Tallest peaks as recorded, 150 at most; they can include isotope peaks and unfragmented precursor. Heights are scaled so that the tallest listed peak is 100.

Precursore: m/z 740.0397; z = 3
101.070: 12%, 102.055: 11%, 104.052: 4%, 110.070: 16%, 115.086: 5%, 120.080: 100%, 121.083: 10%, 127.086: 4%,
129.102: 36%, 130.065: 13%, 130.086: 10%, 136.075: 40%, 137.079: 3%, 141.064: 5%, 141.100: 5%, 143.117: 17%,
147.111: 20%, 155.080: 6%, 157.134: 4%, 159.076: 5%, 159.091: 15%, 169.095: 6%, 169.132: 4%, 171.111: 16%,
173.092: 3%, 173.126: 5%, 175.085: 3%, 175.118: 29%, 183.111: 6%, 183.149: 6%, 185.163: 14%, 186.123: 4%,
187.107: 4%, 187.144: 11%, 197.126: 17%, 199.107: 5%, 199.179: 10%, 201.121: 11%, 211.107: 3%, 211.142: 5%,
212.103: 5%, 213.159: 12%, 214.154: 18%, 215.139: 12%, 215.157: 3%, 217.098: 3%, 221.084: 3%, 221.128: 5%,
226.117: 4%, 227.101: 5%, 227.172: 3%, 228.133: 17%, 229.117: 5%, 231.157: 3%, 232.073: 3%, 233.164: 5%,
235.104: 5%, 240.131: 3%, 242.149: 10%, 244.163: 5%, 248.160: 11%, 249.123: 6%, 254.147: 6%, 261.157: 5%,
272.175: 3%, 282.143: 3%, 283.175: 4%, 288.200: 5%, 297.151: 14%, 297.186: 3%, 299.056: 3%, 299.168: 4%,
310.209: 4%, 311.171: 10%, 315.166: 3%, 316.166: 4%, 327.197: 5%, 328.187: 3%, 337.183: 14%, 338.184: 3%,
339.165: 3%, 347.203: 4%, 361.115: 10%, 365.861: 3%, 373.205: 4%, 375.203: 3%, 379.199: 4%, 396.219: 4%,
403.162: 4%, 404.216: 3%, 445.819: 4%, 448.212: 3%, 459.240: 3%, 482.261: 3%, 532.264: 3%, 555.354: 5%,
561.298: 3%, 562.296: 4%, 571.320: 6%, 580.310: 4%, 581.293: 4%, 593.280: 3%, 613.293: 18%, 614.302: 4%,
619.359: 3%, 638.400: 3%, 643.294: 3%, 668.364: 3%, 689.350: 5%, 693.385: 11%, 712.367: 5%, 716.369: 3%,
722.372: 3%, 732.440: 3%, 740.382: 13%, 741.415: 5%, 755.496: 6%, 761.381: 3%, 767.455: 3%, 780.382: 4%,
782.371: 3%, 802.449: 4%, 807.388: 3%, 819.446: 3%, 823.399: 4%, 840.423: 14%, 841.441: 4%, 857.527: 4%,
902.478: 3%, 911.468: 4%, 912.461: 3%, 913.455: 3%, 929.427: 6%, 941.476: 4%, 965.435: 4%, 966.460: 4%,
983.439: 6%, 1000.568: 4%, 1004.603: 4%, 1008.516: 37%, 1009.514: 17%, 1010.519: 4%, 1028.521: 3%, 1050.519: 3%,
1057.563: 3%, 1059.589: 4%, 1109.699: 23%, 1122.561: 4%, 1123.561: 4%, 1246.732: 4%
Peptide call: QIGMFTFTGLNPAQVSFMTK, probability 99%
Error: +0.5 ppm | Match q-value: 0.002 | Measured neutral mass: 2217.097 Da
Peak identities: 101.070 (a1) | 104.052 (immonium M) | 120.080 (immonium F) | 121.083 (immonium F isotope) | 129.102 (y1-18) | 130.086 (y1-17) | 147.111 (y1) | 214.154 (a2) | 215.157 (a2 isotope) | 242.149 (b2) | 248.160 (y2) | 282.143 (b3-17) | 299.168 (b3) | 315.166 (int(QVS)) | 379.199 (y3) | 613.293 (y5) | 614.302 (y5 isotope) | 712.367 (y6) | 807.388 (b7-18) | 823.399 (y7-17) | 840.423 (y7) | 911.468 (y8) | 1008.516 (y9) | 1009.514 (y9 isotope) | 1010.519 (y9 2nd isotope) | 1122.561 (y10) | 1123.561 (y10 isotope)

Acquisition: Material from Arabidopsis thaliana was analysed. Conditions of this sample: strain: Col-0; material: seedling nuclei; time: 15-day-old seedlings; medium: MS medium with 1% sucrose; extract: nuclear protein extract. Protein digestion was performed with trypsin. The mass spectrometer used for acquisition was Q Exactive Plus.